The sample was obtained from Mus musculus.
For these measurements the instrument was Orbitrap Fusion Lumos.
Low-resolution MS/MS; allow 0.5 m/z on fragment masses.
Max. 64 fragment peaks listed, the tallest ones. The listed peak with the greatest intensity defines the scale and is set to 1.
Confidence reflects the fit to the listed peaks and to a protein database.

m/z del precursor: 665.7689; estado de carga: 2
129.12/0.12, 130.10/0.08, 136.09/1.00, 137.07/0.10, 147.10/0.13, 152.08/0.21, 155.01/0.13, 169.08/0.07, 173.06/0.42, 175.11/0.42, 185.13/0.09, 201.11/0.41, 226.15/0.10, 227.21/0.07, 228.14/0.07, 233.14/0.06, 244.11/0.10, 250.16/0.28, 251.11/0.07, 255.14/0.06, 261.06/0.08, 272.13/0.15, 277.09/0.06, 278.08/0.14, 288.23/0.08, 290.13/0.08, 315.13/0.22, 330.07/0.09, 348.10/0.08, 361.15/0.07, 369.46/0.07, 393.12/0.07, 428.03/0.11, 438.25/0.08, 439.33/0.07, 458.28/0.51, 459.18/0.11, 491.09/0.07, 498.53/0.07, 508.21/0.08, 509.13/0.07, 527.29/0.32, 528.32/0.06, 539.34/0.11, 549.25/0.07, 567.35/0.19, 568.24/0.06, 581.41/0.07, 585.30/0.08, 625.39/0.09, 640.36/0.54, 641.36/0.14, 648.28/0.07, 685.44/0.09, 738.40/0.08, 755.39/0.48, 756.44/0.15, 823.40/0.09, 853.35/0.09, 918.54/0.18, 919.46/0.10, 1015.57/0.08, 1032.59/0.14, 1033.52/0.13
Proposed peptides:
  AENYDIS(ph)PADR (confidence 99%)
Monoisotopic mass: 1329.5238 Da
Precursor error: -0.4 ppm
Share of listed intensity explained: 60%
Protein match: Ubiquitin-like modifier-activating enzyme 1 (Uba1, Q02053)
Protein's organism: Mus musculus
Measured neutral mass: 1329.523 Da
Peak identities:
  136.09 imm. Y
  173.06 a2
  175.11 y1
  201.11 b2
  272.13 y2-H2O
  290.13 y2
  315.13 b3
  361.15 y3
  458.28 y4
  459.18 y4 isotope
  527.29 y5-H3PO4
  528.32 y5-H3PO4 isotope
  581.41 y10-H3PO4++
  625.39 y5
  640.36 y6-H3PO4
  641.36 y6-H3PO4 isotope
  738.40 y6
  755.39 y7-H3PO4
  756.44 y7-H3PO4 isotope
  853.35 y7
  918.54 y8-H3PO4
  919.46 y8-H3PO4 isotope
  1032.59 y9-H3PO4